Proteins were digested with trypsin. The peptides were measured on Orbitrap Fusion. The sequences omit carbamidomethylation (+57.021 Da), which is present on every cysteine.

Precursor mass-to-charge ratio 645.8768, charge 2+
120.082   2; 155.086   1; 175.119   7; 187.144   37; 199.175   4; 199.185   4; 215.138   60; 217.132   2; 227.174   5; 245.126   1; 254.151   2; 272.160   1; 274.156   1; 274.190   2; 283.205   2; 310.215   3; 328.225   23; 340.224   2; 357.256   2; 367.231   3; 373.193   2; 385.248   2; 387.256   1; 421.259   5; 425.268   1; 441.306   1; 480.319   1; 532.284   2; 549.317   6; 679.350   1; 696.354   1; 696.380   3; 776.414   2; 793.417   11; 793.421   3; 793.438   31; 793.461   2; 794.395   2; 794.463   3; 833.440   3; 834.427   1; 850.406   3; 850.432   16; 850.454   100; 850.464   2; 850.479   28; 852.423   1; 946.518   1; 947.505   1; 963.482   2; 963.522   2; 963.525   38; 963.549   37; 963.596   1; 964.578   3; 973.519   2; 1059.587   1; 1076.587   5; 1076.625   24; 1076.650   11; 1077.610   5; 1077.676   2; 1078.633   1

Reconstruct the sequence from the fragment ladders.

Precursor record: m/z 645.8768 | charge 2+ | neutral mass 1289.739 Da.

y-ion series, C-terminus onward, starting at 19.018 (water plus a proton):
y1 175.119: +156.101 = R
y2 274.190: +99.071 = V
y3 421.259: +147.069 = F
y4 549.317: +128.058 = Q
y5 696.380: +147.063 = F
y6 793.438: +97.058 = P
y7 850.454: +57.016 = G
y8 963.549: +113.095 = L/I
y9 1076.625: +113.076 = L/I
What remains between the final y ion and the whole peptide (MH+)? 214.12 = possibly L/I + T

For the b series, read from the N-terminus and start from a proton (1.007):
b2 215.138: +214.131 = possibly L/I + T
b3 328.225: +113.087 = L/I
b4 441.306: +113.081 = L/I

Putting the steps together: {214.131}LLGPFQFVR. This is not a full sequence. I and L are not distinguished.

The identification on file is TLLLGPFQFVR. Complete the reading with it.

214.131 Da is TL, whose residues add up to 214.132.
Whole peptide: calculated 1289.750 Da, measured 1289.739.

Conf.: near certain
Fragment ions:
120.082: imm. F
175.119: y1
187.144: a2
215.138: b2
227.174: internal-LL
274.190: y2
310.215: b3-H2O
328.225: b3
421.259: y3
441.306: b4
480.319: b5-H2O
532.284: y4-NH3
549.317: y4
679.350: y5-NH3
696.380: y5
776.414: y6-NH3
793.438: y6
833.440: y7-NH3
850.454: y7
946.518: y8-NH3
963.549: y8
1059.587: y9-NH3
1076.625: y9